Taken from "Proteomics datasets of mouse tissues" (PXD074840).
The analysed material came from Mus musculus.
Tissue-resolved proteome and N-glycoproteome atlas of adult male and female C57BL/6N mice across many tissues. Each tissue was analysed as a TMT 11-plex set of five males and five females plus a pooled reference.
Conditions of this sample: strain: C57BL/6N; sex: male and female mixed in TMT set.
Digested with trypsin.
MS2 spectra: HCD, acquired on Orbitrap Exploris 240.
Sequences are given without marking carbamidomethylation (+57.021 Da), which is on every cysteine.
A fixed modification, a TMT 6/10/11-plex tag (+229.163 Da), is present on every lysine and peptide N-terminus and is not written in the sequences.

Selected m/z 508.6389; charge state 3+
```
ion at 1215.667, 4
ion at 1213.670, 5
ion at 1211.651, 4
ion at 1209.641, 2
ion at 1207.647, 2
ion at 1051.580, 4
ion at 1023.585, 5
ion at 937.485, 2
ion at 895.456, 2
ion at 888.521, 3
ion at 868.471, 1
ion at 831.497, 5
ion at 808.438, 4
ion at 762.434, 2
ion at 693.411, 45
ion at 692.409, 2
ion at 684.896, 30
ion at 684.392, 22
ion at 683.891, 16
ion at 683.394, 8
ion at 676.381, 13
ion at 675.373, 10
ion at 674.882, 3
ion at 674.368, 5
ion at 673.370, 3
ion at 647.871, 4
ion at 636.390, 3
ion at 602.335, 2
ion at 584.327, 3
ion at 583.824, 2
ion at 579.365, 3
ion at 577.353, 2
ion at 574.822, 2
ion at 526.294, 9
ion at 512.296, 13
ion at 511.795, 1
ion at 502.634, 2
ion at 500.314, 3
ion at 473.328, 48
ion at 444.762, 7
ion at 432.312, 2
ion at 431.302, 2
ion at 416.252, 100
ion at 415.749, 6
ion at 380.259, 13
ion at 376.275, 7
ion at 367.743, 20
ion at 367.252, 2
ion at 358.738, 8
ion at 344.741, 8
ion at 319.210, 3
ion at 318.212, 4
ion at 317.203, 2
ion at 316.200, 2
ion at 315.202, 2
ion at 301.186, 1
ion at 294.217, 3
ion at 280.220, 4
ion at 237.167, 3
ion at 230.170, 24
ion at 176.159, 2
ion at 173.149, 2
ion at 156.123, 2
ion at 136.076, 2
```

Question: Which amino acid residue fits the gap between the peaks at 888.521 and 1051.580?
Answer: Observed 163.059, residue mass 163.063, matched to tyrosine (Y).

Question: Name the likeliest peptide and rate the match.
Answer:
1. KEN(deam)GYPK, 99%

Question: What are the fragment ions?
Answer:
imm Y 136.076
whole tag 230.170
y_2 2+ 237.167
b_1 2+ 294.217
b_2 2+ 358.738
y_1 376.275
b_3 2+ 416.252
b_4 2+ 444.762
y_2 473.328
precursor-H2O 3+ 502.634
b_5 2+ 526.294
b_6 2+ 574.822
y_3 636.390
y_4-NH3 676.381
y_4 693.411
y_5 808.438
b_3 831.497
b_4 888.521
y_6 937.485
a_5 1023.585
b_5 1051.580

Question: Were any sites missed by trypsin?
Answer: Yes: after K1 (1 in all).

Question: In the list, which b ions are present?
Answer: b1, b2, b3, b4, b5 and b6.

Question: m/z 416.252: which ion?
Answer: The m/z 416.252 peak is b_3 2+, meaning the first 3 residues (KEN), charge 2+.